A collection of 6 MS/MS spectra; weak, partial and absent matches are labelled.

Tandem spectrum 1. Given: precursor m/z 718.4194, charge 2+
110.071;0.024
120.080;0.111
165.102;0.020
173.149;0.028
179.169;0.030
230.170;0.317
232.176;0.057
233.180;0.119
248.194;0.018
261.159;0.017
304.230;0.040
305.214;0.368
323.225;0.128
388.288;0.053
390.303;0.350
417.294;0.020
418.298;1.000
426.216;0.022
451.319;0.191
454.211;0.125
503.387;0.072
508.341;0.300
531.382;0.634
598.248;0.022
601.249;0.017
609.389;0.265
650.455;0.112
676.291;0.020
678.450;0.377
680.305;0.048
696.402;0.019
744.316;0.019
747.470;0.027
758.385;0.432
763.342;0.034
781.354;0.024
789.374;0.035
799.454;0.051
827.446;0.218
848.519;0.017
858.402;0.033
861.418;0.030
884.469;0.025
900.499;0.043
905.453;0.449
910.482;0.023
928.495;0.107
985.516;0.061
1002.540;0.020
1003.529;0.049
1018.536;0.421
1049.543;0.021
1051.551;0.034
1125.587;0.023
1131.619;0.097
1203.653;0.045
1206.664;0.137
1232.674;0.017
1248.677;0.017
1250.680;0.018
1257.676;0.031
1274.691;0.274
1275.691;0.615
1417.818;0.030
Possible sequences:
#1 [+304.2071]-LLFC[+45.9877]TGK[+304.2071] - about even
#2 [+304.2071]-LIFC[+45.9877]TGK[+304.2071] - about even
Peak identities, taking the likeliest candidate:
| m/z | ion |
|---|---|
| 120.08 | F immonium |
| 261.16 | int. LF |
| 305.21 | intact tag |
| 390.30 | a1 |
| 418.30 | b1 |
| 451.32 | y1 |
| 503.39 | a2 |
| 508.34 | y2 |
| 531.38 | b2 |
| 609.39 | y3 |
| 650.46 | a3 |
| 678.45 | b3 |
| 758.39 | y4 |
| 799.45 | a4 |
| 827.45 | b4 |
| 900.50 | a5 |
| 905.45 | y5 |
| 910.48 | b5-18 |
| 928.50 | b5 |
| 985.52 | b6 |
| 1018.54 | y6 |

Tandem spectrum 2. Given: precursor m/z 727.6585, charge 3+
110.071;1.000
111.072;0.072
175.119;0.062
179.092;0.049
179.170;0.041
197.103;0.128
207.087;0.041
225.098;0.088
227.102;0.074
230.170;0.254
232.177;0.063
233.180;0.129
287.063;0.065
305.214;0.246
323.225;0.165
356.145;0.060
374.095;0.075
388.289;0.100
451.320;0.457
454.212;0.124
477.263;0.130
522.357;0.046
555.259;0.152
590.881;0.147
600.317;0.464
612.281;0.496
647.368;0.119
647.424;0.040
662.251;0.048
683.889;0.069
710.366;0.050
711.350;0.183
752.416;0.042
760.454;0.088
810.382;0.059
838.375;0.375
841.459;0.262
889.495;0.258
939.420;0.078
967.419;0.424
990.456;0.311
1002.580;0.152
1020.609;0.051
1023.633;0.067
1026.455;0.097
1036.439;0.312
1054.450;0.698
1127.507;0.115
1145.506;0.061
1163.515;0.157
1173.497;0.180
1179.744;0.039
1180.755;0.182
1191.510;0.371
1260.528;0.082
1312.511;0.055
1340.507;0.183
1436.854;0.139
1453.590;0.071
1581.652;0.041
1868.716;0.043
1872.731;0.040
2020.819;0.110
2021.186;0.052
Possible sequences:
#1 [+304.2071]-C[+45.9877]TGPEESHC[+45.9877]LQC[+45.9877]K[+304.2071] - highly likely
Organism: Mus musculus
Peak identities:
| m/z | ion |
|---|---|
| 110.07 | H immonium |
| 197.10 | int. SH-28 |
| 207.09 | int. SH-18 |
| 225.10 | int. SH |
| 227.10 | int. PE |
| 287.06 | int. HC[+45.9877] |
| 305.21 | intact tag |
| 356.15 | int. PEE |
| 374.10 | int. SHC[+45.9877] |
| 451.32 | y1 |
| 454.21 | b1 |
| 555.26 | b2 |
| 600.32 | y2 |
| 612.28 | b3 |
| 710.37 | y3-18 |
| 711.35 | y3-17 |
| 810.38 | a5 |
| 838.38 | b5 |
| 841.46 | y4 |
| 939.42 | a6 |
| 967.42 | b6 |
| 990.46 | y5 |
| 1026.46 | a7 |
| 1036.44 | b7-18 |
| 1054.45 | b7 |
| 1127.51 | y6 |
| 1163.52 | a8 |
| 1173.50 | b8-18 |
| 1191.51 | b8 |
| 1312.51 | a9 |
| 1340.51 | b9 |
| 1453.59 | b10 |
| 1581.65 | b11 |

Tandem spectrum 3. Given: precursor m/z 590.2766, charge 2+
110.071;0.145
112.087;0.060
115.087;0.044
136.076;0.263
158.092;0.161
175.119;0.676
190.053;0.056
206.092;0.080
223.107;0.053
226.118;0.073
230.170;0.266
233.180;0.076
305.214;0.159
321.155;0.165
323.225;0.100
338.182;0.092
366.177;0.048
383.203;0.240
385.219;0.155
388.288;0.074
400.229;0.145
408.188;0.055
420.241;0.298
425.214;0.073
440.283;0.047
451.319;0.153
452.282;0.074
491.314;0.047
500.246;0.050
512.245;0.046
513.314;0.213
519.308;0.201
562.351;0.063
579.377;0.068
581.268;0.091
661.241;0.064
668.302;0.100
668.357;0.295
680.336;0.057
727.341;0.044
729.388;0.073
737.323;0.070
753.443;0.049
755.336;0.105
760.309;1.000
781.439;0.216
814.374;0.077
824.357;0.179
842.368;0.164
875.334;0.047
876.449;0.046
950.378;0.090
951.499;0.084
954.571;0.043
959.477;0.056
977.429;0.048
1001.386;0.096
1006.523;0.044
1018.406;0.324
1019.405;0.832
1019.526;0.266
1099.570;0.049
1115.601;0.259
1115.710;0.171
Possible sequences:
#1 [+304.2071]-DVC[+45.9877]SSYR - highly likely
Organism: Mus musculus
Peak identities:
| m/z | ion |
|---|---|
| 112.09 | R-17 immonium |
| 136.08 | Y immonium |
| 158.09 | y1-17 |
| 175.12 | y1 |
| 305.21 | intact tag |
| 321.16 | y2-17 |
| 338.18 | y2 |
| 408.19 | y3-17 |
| 420.24 | b1 |
| 425.21 | y3 |
| 491.31 | a2 |
| 512.25 | y4 |
| 519.31 | b2 |
| 581.27 | prec-18^2 |
| 661.24 | y5 |
| 668.30 | b3 |
| 727.34 | a4 |
| 737.32 | b4-18 |
| 755.34 | b4 |
| 760.31 | y6 |
| 814.37 | a5 |
| 824.36 | b5-18 |
| 842.37 | b5 |

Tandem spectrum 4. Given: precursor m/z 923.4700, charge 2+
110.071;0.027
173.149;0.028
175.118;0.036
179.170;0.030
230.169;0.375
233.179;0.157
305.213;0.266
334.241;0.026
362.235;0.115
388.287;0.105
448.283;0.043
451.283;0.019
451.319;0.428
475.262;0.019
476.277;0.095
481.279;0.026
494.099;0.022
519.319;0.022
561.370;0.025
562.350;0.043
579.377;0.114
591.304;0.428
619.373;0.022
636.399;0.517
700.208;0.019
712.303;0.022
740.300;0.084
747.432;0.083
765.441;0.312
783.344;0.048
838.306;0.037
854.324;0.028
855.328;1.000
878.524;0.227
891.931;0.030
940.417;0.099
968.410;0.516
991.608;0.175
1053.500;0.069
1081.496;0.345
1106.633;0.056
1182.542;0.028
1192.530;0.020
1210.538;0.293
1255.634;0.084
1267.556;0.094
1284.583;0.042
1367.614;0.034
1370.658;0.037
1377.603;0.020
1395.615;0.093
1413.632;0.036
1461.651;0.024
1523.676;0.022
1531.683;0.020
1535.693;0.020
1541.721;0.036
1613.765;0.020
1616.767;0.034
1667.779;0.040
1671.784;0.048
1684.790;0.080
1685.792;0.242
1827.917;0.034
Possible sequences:
#1 [+304.2071]-GNDC[+45.9877]DLLEGQK[+304.2071] - highly likely
Organism: Mus musculus
Peak identities:
| m/z | ion |
|---|---|
| 305.21 | intact tag |
| 334.24 | a1 |
| 362.24 | b1 |
| 448.28 | a2 |
| 451.32 | y1 |
| 476.28 | b2 |
| 494.10 | int. NDC[+45.9877]D |
| 561.37 | y2-18 |
| 562.35 | y2-17 |
| 579.38 | y2 |
| 591.30 | b3 |
| 619.37 | y3-17 |
| 636.40 | y3 |
| 712.30 | a4 |
| 740.30 | b4 |
| 747.43 | y4-18 |
| 765.44 | y4 |
| 838.31 | b5-17 |
| 855.33 | b5 |
| 878.52 | y5 |
| 940.42 | a6 |
| 968.41 | b6 |
| 991.61 | y6 |
| 1053.50 | a7 |
| 1081.50 | b7 |
| 1106.63 | y7 |
| 1182.54 | a8 |
| 1192.53 | b8-18 |
| 1210.54 | b8 |
| 1255.63 | y8 |
| 1267.56 | b9 |
| 1367.61 | a10 |
| 1370.66 | y9 |
| 1377.60 | b10-18 |
| 1395.62 | b10 |

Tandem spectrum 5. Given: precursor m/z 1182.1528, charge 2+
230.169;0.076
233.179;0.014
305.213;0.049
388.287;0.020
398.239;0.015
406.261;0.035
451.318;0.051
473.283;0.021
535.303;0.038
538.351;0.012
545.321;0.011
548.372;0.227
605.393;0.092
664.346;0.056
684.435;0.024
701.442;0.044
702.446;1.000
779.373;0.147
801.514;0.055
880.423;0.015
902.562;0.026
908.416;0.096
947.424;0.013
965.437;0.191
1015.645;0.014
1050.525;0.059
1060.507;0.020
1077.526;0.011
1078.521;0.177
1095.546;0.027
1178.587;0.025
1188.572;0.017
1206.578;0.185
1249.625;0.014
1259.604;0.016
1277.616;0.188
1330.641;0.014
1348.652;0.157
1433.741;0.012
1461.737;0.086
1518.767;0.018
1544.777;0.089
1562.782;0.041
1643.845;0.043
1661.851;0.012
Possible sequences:
#1 [TMTpro]-TEEDEGLQAALTVPGPK[TMTpro] - almost certain
Modifications: a TMTpro tag on the N-terminus and a TMTpro tag on K17 | Chemical formula: C91[13C]14H173N21[15N]4O35 | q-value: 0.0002 | Organism: Mus musculus
Peak identities:
| m/z | ion |
|---|---|
| 305.21 | intact tag |
| 406.26 | b1 |
| 451.32 | y1 |
| 535.30 | b2 |
| 548.37 | y2 |
| 605.39 | y3 |
| 664.35 | b3 |
| 684.44 | y4-18 |
| 702.45 | y4 |
| 779.37 | b4 |
| 801.51 | y5 |
| 880.42 | a5 |
| 902.56 | y6 |
| 908.42 | b5 |
| 947.42 | b6-18 |
| 965.44 | b6 |
| 1015.65 | y7 |
| 1050.53 | a7 |
| 1060.51 | b7-18 |
| 1078.52 | b7 |
| 1178.59 | a8 |
| 1188.57 | b8-18 |
| 1206.58 | b8 |
| 1249.63 | a9 |
| 1259.60 | b9-18 |
| 1277.62 | b9 |
| 1330.64 | b10-18 |
| 1348.65 | b10 |
| 1433.74 | a11 |
| 1461.74 | b11 |
| 1544.78 | b12-18 |
| 1562.78 | b12 |
| 1643.85 | b13-18 |
| 1661.85 | b13 |

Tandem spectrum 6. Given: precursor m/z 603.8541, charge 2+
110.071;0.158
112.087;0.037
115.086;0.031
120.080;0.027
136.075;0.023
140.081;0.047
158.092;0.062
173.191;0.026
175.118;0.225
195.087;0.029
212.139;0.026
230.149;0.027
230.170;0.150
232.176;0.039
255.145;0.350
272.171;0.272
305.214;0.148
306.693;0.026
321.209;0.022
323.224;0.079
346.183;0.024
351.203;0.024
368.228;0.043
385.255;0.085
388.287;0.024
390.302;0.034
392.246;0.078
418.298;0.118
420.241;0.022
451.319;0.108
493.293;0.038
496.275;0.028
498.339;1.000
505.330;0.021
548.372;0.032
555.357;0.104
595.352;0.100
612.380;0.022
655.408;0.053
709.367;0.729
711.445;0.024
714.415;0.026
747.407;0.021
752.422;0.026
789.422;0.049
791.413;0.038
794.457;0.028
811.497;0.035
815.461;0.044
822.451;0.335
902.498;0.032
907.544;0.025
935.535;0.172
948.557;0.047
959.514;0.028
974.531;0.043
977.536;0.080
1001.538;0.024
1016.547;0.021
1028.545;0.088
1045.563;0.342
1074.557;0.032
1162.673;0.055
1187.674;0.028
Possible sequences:
#1 [TMTpro]-STTDLLPR - almost certain
Modifications: a TMTpro tag on the N-terminus | Chemical formula: C46[13C]7H92N12[15N]2O17 | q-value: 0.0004 | Organism: Mus musculus
Peak identities:
| m/z | ion |
|---|---|
| 112.09 | R-17 immonium |
| 158.09 | y1-17 |
| 175.12 | y1 |
| 255.15 | y2-17 |
| 272.17 | y2 |
| 305.21 | intact tag |
| 368.23 | y3-17 |
| 385.26 | y3 |
| 392.25 | b1 |
| 493.29 | b2 |
| 498.34 | y4 |
| 709.37 | b4 |
| 714.42 | y6 |
| 794.46 | a5 |
| 815.46 | y7 |
| 822.45 | b5 |
| 907.54 | a6 |
| 935.54 | b6 |

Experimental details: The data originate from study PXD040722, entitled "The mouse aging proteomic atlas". The analysed material came from Mus musculus. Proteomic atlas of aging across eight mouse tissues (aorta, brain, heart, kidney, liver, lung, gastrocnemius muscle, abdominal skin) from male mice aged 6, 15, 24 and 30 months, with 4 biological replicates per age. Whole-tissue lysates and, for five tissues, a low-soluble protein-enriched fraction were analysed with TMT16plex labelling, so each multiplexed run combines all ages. Protease: trypsin. Spectra from Orbitrap Fusion Lumos.